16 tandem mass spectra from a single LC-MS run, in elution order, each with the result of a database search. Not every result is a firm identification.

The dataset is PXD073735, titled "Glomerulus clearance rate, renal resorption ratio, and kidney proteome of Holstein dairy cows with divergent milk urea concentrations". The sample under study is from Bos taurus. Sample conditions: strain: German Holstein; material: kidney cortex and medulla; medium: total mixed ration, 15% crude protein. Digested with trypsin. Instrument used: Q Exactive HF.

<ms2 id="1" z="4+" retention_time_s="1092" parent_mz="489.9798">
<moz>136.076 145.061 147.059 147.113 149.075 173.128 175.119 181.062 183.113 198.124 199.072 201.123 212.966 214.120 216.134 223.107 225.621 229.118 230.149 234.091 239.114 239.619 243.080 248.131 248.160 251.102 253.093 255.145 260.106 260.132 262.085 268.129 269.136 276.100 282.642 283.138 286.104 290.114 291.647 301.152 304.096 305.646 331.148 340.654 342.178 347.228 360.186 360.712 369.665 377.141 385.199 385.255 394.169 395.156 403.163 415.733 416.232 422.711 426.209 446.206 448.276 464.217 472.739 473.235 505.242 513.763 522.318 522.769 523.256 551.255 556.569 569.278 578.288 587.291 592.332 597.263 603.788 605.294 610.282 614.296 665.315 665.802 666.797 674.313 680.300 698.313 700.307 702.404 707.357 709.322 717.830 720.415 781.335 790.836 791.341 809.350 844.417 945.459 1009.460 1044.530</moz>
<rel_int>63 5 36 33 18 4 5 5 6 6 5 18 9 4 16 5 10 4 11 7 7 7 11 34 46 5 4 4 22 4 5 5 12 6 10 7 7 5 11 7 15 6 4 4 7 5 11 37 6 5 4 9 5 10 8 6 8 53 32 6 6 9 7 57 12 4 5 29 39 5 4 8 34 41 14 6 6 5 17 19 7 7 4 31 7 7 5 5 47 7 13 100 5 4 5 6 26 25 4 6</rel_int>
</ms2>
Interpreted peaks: {"y1": 147.113, "y2": 248.160, "y3": 347.228, "y4": 448.276, "y6": 592.332, "y7": 707.357, "y8": 844.417, "y8++": 422.711, "y9": 945.459, "y9++": 473.235, "y10": 1044.530, "y10++": 522.769, "y11++": 587.291, "y12++": 674.313, "y13++": 717.830, "b2": 216.134, "b4": 360.186, "b5": 523.256, "b6": 610.282, "b6++": 305.646, "y2-H2O": 230.149, "y10-H2O++": 513.763, "y11-H2O++": 578.288, "y12-H2O++": 665.315, "y12-NH3++": 665.802, "y13-NH3++": 709.322, "b2-H2O": 198.124, "b3-H2O": 255.145, "b4-H2O": 342.178, "b5-H2O": 505.242, "int GS": 145.061, "int VT-CO": 173.128, "int VT-H2O": 183.113, "int VT": 201.123, "int SY-CO": 223.107, "int EV": 229.118, "int SC[+71.0371]-CO": 234.091, "int TH": 239.114, "int SY": 251.102, "int HD": 253.093, "int SC[+71.0371]": 262.085, "int C[+71.0371]E-CO": 276.100, "int C[+71.0371]E": 304.096, "int GSYS": 395.156, "int C[+71.0371]EV": 403.163, "Imm-Y": 136.076}
Possible peptides: {"SKGSYSC[+71.0371]EVTHDGSTVTK": "75%", "anything else": "25%"}

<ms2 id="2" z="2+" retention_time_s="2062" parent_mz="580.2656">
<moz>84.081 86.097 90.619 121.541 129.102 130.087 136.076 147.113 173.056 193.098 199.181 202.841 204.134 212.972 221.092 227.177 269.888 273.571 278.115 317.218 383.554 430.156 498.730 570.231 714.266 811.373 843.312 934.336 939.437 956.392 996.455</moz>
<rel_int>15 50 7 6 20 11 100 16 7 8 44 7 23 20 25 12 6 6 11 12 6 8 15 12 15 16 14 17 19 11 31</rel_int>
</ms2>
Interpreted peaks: {"y1": 147.113, "y2": 204.134, "y3": 317.218, "y7": 811.373, "y9": 939.437, "y10": 996.455, "y10++": 498.730, "b2": 221.092, "b3": 278.115, "b7": 714.266, "b8": 843.312, "b9": 956.392, "y1-H2O": 129.102, "y1-NH3": 130.087, "a2": 193.098, "Imm-K-NH3": 84.081, "Imm-L/I": 86.097, "Imm-Y": 136.076}
Possible peptides: {"YGGAEVDELGK and a sodium ion in place of a proton (+21.982 Da), position not fixed by the fragments": "90%"}
Protein: Phosphatidylethanolamine-binding protein 1 (PEBP1, P13696)

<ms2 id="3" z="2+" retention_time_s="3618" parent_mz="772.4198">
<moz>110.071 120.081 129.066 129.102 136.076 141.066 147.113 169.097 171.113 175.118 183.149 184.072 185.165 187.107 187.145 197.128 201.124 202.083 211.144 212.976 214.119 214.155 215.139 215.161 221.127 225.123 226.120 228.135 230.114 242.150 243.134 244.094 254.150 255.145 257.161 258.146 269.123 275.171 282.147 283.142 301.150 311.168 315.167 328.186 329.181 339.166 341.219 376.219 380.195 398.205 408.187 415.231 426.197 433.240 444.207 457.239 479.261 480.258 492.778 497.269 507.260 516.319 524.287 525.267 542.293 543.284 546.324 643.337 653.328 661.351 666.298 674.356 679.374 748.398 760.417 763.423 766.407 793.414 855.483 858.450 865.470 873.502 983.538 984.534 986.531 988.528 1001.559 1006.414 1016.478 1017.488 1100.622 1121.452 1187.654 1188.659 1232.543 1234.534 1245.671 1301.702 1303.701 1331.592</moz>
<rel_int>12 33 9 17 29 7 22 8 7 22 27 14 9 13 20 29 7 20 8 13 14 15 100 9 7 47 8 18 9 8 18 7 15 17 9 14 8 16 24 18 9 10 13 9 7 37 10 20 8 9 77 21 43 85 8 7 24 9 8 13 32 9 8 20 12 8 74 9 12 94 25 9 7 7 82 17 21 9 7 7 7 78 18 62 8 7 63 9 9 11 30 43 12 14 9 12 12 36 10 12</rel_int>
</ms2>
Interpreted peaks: {"y1": 147.113, "y2": 275.171, "y3": 376.219, "y4": 433.240, "y5": 546.324, "y6": 661.351, "y7": 760.417, "y8": 873.502, "y9": 1001.559, "y10": 1100.622, "y11": 1187.654, "y13": 1301.702, "b2": 243.134, "b5": 444.207, "y1-H2O": 129.102, "y2-H2O": 257.161, "y2-NH3": 258.146, "y4-H2O": 415.231, "y6-H2O": 643.337, "y8-H2O": 855.483, "y9-NH3": 984.534, "b2-H2O": 225.123, "b3-H2O": 282.147, "b4-H2O": 339.166, "b5-H2O": 426.197, "b6-H2O": 525.267, "b7-H2O": 653.328, "b8-H2O": 766.407, "b9-H2O": 865.470, "a2": 215.139, "int SV-H2O": 169.097, "int LG": 171.113, "int GGS-H2O": 184.072, "int SV": 187.107, "int GGS": 202.083, "int QL-CO": 214.155, "int VQ": 228.135, "int TQ": 230.114, "int QL": 242.150, "int GGSV": 301.150, "int SVQ": 315.167, "int LVD": 328.186, "int VQL": 341.219, "y11 isotope": 1188.659}
Possible peptides: {"Q[+0.9840]LGGSVQLVDIGTQK": "98%"}
Elemental formula: C66H114N18O24 | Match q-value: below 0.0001 | Protein: Cytosolic non-specific dipeptidase (CNDP2, Q3ZC84)

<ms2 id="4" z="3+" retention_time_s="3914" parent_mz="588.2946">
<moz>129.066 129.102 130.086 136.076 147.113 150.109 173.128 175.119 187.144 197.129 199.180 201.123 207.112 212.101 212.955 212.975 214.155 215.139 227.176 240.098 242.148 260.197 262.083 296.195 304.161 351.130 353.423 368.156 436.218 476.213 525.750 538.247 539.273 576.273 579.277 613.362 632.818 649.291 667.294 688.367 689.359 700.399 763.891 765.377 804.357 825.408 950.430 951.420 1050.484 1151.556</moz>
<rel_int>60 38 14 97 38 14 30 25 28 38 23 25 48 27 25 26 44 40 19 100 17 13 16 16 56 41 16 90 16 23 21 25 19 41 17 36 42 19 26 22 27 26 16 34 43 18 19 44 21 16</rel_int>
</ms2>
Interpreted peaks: {"y1": 147.113, "y4": 538.247, "y5": 667.294, "y6": 804.357, "y7": 951.420, "y7++": 476.213, "y8": 1050.484, "y8++": 525.750, "y9": 1151.556, "y9++": 576.273, "y10++": 632.818, "y11++": 689.359, "y1-H2O": 129.102, "y1-NH3": 130.086, "y5-H2O": 649.291, "b2-H2O": 240.098, "b3-H2O": 368.156}
Possible peptides: {"EQQILTVFHEN[+0.9840]FEK": "95%"}
Elemental formula: C80H119N19O26 | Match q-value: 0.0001 | Protein: Endoribonuclease LACTB2 (LACTB2, Q1LZ83)

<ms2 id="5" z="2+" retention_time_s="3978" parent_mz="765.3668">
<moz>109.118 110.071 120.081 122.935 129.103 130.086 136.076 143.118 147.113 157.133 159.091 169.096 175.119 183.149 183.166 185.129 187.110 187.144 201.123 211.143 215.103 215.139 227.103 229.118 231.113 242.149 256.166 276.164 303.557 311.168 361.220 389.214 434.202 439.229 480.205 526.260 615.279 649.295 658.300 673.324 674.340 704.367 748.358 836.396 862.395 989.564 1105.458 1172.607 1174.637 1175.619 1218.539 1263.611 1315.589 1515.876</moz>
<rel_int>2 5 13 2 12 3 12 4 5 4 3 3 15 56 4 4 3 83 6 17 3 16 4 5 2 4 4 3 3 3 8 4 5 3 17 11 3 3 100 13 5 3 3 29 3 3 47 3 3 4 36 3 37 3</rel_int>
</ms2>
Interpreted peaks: {"y1": 175.119, "y2": 276.164, "y3": 439.229, "y4": 526.260, "y5": 673.324, "y6": 836.396, "y9": 1105.458, "y10": 1218.539, "y11": 1315.589, "y11++": 658.300, "b2": 215.139, "y11-H2O++": 649.295, "a2": 187.144, "int IP-CO": 183.149, "int IP": 211.143, "int PID[-18.0106]GD": 480.205, "Imm-F": 120.081, "Imm-Y": 136.076}
Possible peptides: {"TIPID[-18.0106]GDYFSYTR": "45%", "TIPIDGD[-18.0106]YFSYTR": "45%"}
Protein: Aldehyde dehydrogenase, mitochondrial (ALDH2, P20000)

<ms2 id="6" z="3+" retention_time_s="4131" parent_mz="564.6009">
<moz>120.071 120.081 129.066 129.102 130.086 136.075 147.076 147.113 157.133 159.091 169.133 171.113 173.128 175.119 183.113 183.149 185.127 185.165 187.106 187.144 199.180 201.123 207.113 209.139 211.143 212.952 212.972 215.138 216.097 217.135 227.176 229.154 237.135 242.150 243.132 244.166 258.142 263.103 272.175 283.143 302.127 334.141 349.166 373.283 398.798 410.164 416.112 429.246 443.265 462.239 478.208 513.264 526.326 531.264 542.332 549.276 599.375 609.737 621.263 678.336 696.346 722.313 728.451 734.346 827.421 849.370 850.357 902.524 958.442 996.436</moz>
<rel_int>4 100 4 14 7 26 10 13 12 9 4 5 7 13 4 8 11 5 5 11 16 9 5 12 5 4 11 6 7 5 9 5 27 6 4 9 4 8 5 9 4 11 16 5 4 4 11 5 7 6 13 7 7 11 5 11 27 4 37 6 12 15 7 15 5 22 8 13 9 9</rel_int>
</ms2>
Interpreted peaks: {"y1": 175.119, "y2": 349.166, "y3": 478.208, "y4": 621.263, "y5": 734.346, "y6": 849.370, "y7": 996.436, "b2": 237.135, "b5": 462.239, "b6": 549.276, "b7": 696.346, "b9": 958.442, "y4-H2O++": 302.127, "b4-H2O++": 187.106, "b6-H2O": 531.264, "b7-H2O": 678.336, "a2": 209.139, "int GA": 129.066, "int GAS": 216.097, "int FD": 263.103, "Imm-F": 120.081}
Possible peptides: {"HVPGASFFDIE[+14.0157]EC[+71.0371]R": "90%"}
Elemental formula: C75H110N20O23S | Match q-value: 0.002 | Protein: Thiosulfate sulfurtransferase (TST, P00586)

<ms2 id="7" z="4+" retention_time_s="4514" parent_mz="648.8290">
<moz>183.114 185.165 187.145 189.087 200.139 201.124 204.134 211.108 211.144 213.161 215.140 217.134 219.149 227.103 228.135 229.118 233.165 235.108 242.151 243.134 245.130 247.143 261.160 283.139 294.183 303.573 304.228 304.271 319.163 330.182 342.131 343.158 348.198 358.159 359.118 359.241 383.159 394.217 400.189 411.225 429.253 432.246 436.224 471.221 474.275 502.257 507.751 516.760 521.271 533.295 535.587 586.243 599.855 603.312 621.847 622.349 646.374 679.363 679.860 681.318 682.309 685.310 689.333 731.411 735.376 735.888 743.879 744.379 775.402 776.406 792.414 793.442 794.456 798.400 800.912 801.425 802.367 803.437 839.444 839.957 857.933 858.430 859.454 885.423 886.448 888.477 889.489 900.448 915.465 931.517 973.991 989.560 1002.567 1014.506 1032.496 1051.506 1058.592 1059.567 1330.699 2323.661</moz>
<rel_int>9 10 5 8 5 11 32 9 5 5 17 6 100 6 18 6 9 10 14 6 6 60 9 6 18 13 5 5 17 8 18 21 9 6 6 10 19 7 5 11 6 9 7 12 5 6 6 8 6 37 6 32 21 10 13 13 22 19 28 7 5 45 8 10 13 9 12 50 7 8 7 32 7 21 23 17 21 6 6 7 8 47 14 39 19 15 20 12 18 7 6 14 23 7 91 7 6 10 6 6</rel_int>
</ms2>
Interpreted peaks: {"y2": 204.134, "y3": 319.163, "y4": 432.246, "y5": 533.295, "y6": 646.374, "y7": 793.442, "y9": 989.560, "y12": 1330.699, "y15++": 839.444, "b2": 243.134, "b3": 358.159, "b13++": 802.367, "b15++": 900.448, "y7-NH3": 776.406, "a2": 215.140}
Possible peptides: {"LQ[+0.9840]DQDWKPLHPEDPVFLTLDGK": "80%", "LQDQ[+0.9840]DWKPLHPEDPVFLTLDGK": "15%"}
Protein: Aspartoacylase (ASPA, P46446)

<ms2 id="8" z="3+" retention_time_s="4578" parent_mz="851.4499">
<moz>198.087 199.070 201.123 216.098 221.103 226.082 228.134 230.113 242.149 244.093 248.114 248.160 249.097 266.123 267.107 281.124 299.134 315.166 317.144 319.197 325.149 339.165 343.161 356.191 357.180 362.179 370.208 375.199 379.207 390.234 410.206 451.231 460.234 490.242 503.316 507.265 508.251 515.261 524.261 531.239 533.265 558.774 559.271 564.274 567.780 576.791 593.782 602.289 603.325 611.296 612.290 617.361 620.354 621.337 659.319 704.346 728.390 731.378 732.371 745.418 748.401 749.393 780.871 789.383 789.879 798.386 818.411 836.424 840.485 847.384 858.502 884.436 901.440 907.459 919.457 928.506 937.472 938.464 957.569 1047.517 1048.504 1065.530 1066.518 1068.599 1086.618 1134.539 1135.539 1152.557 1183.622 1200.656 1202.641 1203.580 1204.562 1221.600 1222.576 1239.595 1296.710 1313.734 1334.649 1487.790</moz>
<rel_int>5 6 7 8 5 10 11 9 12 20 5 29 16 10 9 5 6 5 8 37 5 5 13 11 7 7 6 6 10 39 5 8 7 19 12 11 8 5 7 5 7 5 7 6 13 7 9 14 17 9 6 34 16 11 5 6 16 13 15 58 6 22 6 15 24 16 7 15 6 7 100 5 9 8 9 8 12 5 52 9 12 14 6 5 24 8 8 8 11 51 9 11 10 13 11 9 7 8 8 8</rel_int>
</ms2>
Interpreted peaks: {"y2": 248.160, "y3": 319.197, "y4": 390.234, "y5": 503.316, "y6": 617.361, "y7": 745.418, "y8": 858.502, "y9": 957.569, "y10": 1086.618, "y11": 1200.656, "y12": 1313.734, "y14": 1487.790, "b2": 266.123, "b3": 379.207, "b4": 507.265, "b5": 620.354, "b6": 749.393, "b6++": 375.199, "b7": 836.424, "b8": 937.472, "b9": 1065.530, "b9++": 533.265, "b10": 1152.557, "b10++": 576.791, "b11": 1239.595, "b14++": 798.386, "y7-NH3": 728.390, "y8-H2O": 840.485, "y10-H2O": 1068.599, "y11-NH3": 1183.622, "y12-NH3": 1296.710, "b2-H2O": 248.114, "b2-NH3": 249.097, "b3-NH3": 362.179, "b4-NH3": 490.242, "b5-NH3": 603.325, "b6-H2O": 731.378, "b6-NH3": 732.371, "b7-H2O": 818.411, "b7-NH3++": 410.206, "b8-H2O": 919.457, "b8-H2O++": 460.234, "b9-H2O": 1047.517, "b9-NH3": 1048.504, "b9-H2O++": 524.261, "b10-H2O": 1134.539, "b10-NH3": 1135.539, "b10-H2O++": 567.780, "b11-NH3": 1222.576, "b11-H2O++": 611.296, "b14-H2O++": 789.383, "b14-NH3++": 789.879, "int QS-H2O": 198.087, "int SL": 201.123, "int QS": 216.098, "int NE-H2O": 226.082, "int LN": 228.134, "int TQ": 230.113, "int LQ": 242.149, "int NE": 244.093, "int STQ-H2O": 299.134, "int SLN": 315.166, "int STQ": 317.144, "int NEV-H2O": 325.149, "int NEV": 343.161, "int IQN": 356.191, "int NLAA": 370.208}
Possible peptides: {"QHLQIQ[+0.9840]STQSSLNEVIQNLAATK": "60%", "QHLQ[+0.9840]IQSTQSSLNEVIQNLAATK": "35%"}

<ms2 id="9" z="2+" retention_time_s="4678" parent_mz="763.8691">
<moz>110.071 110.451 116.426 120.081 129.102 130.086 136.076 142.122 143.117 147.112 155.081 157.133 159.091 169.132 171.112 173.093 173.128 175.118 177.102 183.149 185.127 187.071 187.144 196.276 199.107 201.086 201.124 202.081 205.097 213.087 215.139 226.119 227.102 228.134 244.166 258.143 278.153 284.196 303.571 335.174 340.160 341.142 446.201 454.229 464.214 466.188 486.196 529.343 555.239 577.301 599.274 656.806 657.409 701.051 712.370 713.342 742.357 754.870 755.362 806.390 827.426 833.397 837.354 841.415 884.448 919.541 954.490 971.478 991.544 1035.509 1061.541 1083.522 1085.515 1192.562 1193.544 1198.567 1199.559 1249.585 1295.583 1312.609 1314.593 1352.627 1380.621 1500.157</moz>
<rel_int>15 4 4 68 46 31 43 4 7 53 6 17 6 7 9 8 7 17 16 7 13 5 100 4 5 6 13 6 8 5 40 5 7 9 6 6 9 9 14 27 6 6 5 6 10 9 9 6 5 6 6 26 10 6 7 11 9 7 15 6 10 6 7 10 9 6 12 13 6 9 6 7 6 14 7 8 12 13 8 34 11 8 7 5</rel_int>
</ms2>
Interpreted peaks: {"y1": 147.112, "y2": 278.153, "y3": 335.174, "y4": 486.196, "y5": 599.274, "y6": 712.370, "y7": 841.415, "y8": 954.490, "y9": 1083.522, "y10": 1198.567, "y11": 1312.609, "y11++": 656.806, "y12++": 713.342, "b2": 215.139, "b10": 1192.562, "b11": 1249.585, "b12": 1380.621, "y1-H2O": 129.102, "y1-NH3": 130.086, "y11-NH3": 1295.583, "b5-H2O": 555.239, "a2": 187.144, "a12": 1352.627, "p-H2O++": 754.870, "p-NH3++": 755.362, "int LN": 228.134}
Possible peptides: {"TLNDELEIIEGMK with a sodium ion in place of a proton (+21.982 Da) (unlocalised)": "90%"}
Protein: 60 kDa heat shock protein, mitochondrial (HSPD1, P31081)

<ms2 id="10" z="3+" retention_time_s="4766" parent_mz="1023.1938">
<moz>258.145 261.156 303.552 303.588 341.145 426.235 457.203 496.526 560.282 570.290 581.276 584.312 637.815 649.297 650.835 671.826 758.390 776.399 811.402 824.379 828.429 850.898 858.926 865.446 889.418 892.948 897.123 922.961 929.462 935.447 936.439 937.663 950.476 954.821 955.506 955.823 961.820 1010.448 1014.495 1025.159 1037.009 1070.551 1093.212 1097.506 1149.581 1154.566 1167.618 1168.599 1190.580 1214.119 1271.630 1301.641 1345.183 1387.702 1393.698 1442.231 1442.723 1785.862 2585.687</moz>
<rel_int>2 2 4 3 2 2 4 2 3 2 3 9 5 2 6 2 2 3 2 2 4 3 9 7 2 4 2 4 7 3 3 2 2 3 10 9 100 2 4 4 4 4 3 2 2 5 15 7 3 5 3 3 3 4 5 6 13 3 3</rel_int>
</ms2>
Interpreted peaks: {"y10": 1070.551, "y11": 1167.618, "y11++": 584.312, "y17++": 922.961, "y19++": 1037.009, "y22++": 1214.119, "y23++": 1271.630, "y24++": 1345.183, "y25++": 1393.698, "y26++": 1442.231, "y26+++": 961.820, "y9-H2O": 955.506, "y11-H2O": 1149.581, "b8-NH3": 865.446, "int PPFD": 457.203, "int PPFDI": 570.290, "y26++ isotope": 1442.723}
Possible peptides: {"AIPPFDIQIIDDKGNIQPPNTEGNIGIR, carrying a sodium ion in place of a proton (+21.982 Da) at an undetermined site": "40%", "anything else": "60%"}

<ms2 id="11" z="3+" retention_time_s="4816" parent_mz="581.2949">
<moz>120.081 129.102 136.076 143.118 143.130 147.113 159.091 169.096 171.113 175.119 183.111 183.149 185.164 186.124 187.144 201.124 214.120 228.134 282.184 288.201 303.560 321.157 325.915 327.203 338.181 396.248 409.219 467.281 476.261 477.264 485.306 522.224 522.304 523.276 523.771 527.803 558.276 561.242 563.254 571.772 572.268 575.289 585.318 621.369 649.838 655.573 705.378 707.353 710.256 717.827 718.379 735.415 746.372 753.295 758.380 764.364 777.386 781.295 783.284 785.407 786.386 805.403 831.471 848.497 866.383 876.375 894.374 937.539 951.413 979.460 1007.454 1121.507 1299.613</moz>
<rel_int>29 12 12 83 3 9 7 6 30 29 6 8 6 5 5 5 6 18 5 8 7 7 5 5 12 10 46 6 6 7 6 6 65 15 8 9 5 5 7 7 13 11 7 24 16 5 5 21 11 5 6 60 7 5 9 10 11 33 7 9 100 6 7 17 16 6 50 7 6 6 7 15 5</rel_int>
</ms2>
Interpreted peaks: {"y1": 175.119, "y2": 338.181, "y3": 409.219, "y4": 522.304, "y5": 621.369, "y6": 735.415, "y7": 848.497, "y10++": 585.318, "y11++": 649.838, "y12++": 707.353, "y14++": 786.386, "b2": 171.113, "b3": 228.134, "b7": 710.256, "b8": 781.295, "b9": 894.374, "b10": 1007.454, "b11": 1121.507, "y2-NH3": 321.157, "y6-NH3": 718.379, "y7-NH3": 831.471, "y14-H2O++": 777.386, "b9-H2O": 876.375, "a2": 143.118, "a9": 866.383, "p-H2O+++": 575.289, "int NV-CO": 186.124, "int NV": 214.120, "int INV": 327.203, "Imm-Y": 136.076}
Possible peptides: {"GLGTDEDAIINVLAYR with a sodium ion in place of a proton (+21.982 Da); the site is not settled": "90%"}

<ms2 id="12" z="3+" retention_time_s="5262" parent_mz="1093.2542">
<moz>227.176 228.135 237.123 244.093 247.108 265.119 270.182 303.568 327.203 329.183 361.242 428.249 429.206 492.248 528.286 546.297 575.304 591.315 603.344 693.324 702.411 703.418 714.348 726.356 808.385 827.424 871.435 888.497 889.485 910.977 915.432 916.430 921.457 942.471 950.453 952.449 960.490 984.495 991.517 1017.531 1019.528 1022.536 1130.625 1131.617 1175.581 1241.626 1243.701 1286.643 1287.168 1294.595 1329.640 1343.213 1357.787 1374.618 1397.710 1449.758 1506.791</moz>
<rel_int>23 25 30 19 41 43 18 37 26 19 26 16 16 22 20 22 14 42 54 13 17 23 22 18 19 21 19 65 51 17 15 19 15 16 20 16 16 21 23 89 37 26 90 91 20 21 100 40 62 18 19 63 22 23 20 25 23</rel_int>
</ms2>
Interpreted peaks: {"y3": 361.242, "y5": 603.344, "y6": 702.411, "y7": 888.497, "y8": 1017.531, "y9": 1130.625, "y10": 1243.701, "y23++": 1286.643, "y24++": 1343.213, "y26++": 1449.758, "b2": 265.119, "b4": 492.248, "b5": 591.315, "b9": 1019.528, "b2-H2O": 247.108, "b13-NH3": 1374.618, "b17-NH3++": 916.430, "a2": 237.123, "int II": 227.176, "int LN": 228.135, "int GEG": 244.093, "int LNV": 327.203, "int TLN": 329.183, "int TLNV": 428.249, "y6 isotope": 703.418}
Possible peptides: {"YTLNVLSDLGEGEKVN[+0.9840]DAIIIEWVNQTLK isolated at M+2": "85%", "YTLNVLSDLGEGEKVNDAIIIEWVNQTLK isolated at M+3": "5%"}
Elemental formula: C147H235N35O49 | Protein: Plastin-1 (PLS1, A6H742)

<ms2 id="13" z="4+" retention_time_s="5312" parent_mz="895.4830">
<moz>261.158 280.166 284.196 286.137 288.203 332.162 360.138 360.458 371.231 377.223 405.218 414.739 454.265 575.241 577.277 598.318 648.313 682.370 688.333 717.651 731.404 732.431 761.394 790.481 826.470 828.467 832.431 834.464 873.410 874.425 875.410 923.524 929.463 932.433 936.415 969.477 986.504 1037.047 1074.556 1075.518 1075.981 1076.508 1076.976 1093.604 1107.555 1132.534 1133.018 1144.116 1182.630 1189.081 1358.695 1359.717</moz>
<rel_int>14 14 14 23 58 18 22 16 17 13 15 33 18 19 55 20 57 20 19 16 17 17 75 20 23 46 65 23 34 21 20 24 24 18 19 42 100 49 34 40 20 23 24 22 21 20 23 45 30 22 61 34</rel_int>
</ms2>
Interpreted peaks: {"y2": 288.203, "y4": 577.277, "y5": 648.313, "y6": 761.394, "y7": 832.431, "y9": 1074.556, "y13": 1358.695, "y16++": 828.467, "b3": 332.162, "b5": 575.241, "b6": 688.333, "b8": 873.410, "b9": 986.504, "b11": 1182.630, "b9-NH3": 969.477, "int IDG": 286.137, "int PTIAA": 454.265}
Possible peptides: {"AM[+15.9949]INEIANLPVPTIAAIDGLALGGGLELALAC[+71.0371]DIR isolated at M+3": "90%"}
Elemental formula: C157H267N41O49S2 | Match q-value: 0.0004 | Protein: AU RNA binding methylglutaconyl-CoA hydratase (AUH, A0AAA9S6Z7)

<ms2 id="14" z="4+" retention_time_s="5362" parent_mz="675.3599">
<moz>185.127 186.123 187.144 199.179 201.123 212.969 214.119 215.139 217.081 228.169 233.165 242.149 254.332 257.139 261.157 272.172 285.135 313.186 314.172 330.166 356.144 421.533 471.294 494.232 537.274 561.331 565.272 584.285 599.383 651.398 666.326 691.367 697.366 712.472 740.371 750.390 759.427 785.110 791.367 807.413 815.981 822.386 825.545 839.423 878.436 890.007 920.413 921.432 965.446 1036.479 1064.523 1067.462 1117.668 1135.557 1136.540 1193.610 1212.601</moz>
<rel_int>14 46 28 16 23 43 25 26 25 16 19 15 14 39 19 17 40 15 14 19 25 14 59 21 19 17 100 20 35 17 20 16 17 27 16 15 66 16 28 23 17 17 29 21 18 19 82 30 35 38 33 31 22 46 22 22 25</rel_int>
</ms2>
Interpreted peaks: {"y2": 261.157, "y4": 471.294, "y5": 599.383, "y6": 712.472, "y7": 825.545, "y9": 1117.668, "y11++": 651.398, "y13++": 759.427, "y14++": 815.981, "b4": 494.232, "b5": 565.272, "b7": 791.367, "b8": 920.413, "b9": 1067.462, "a5": 537.274, "int ELA": 314.172, "int ISE": 330.166, "int PEE": 356.144}
Possible peptides: {"HLQDAPEEFISELAEYLIKPLNK isolated at M+1": "99%"}
Elemental formula: C124H193N29O38 | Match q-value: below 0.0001 | Protein: E3 UFM1-protein ligase 1 (UFL1, A1A4I9)

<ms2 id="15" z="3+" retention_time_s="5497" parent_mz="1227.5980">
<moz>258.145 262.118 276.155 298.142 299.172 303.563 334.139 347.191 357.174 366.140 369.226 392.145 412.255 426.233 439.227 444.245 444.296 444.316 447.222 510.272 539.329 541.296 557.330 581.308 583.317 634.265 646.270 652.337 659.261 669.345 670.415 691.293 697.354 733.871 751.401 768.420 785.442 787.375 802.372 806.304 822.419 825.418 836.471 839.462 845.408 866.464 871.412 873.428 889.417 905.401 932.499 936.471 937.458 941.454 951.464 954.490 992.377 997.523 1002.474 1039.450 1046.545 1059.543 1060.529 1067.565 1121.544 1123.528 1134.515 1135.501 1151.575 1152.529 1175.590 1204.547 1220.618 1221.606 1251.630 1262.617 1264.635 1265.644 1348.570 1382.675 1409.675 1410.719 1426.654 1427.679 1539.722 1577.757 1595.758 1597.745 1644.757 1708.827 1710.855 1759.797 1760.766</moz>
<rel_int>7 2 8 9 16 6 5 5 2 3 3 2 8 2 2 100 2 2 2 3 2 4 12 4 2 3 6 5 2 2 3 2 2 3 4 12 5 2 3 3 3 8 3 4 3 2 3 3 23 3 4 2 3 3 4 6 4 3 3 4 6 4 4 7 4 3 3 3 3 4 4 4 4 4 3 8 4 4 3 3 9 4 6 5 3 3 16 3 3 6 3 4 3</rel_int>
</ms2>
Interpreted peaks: {"y2": 276.155, "y3": 347.191, "y4": 444.245, "y5": 557.330, "y6": 670.415, "y7": 785.442, "y8": 932.499, "y9": 1046.545, "y10": 1175.590, "y11": 1262.617, "y12": 1409.675, "y14": 1595.758, "y15": 1708.827, "b3": 299.172, "b4": 412.255, "b5": 541.296, "b6": 669.345, "b7": 768.420, "b8": 839.462, "b9": 954.490, "b10": 1067.565, "b13": 1426.654, "b15": 1644.757, "b16": 1759.797, "y2-H2O": 258.145, "y4-H2O": 426.233, "y5-H2O": 539.329, "y14-H2O": 1577.757, "b6-NH3": 652.337, "b7-NH3": 751.401, "b8-NH3": 822.419, "b9-H2O": 936.471, "b9-NH3": 937.458, "p-NH3+++": 1221.606, "int NF": 262.118, "int FAD": 334.139, "int EQV": 357.174, "int DEF": 392.145, "int FADL": 447.222}
Possible peptides: {"NALIEQVADLDDEFADLVLGEFSENFDLLPAEK isolated at M+1": "99%"}
Elemental formula: C165H251N37O58 | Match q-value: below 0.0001 | Protein: Ribosome-releasing factor 2, mitochondrial (GFM2, A6QNM2)

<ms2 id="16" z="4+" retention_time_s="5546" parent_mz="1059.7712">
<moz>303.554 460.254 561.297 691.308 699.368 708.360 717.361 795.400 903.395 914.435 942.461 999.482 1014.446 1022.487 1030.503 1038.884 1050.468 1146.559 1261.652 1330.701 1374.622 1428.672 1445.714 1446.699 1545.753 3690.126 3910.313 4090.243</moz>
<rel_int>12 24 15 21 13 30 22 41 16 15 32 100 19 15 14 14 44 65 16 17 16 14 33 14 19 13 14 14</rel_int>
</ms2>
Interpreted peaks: {"y4": 460.254, "y5": 561.297, "y6": 708.360, "y7": 795.400, "y8": 942.461, "y9": 999.482, "y10": 1146.559, "y12": 1330.701, "y13": 1445.714, "b6": 717.361, "b9": 1050.468, "y13-NH3": 1428.672, "int PFLGEM[+15.9949]": 691.308}
Possible peptides: {"MDIPFLGEM[+15.9949]PPEPMLIDELYELVVDAIFGFSFTGEVR isolated at M+3": "80%", "M[+15.9949]DIPFLGEMPPEPMLIDELYELVVDAIFGFSFTGEVR isolated at M+3": "5%", "anything else": "15%"}